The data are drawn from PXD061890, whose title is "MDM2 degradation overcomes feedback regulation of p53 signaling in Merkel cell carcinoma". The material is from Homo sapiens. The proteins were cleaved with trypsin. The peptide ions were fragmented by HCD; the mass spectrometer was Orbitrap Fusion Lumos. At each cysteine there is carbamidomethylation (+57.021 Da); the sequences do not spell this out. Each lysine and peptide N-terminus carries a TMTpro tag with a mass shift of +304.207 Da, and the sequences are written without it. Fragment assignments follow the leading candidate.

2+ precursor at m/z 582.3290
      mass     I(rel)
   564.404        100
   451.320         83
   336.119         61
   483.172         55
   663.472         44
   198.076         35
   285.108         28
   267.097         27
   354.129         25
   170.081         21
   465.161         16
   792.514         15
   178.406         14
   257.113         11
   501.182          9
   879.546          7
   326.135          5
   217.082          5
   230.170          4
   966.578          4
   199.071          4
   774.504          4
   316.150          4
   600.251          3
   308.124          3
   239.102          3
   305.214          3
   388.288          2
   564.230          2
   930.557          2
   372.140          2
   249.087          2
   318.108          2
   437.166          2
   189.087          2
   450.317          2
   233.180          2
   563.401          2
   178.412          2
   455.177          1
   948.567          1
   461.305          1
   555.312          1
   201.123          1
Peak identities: nothing assigned
Possible sequences: no peptide assigned
Neutral mass: 1162.643 Da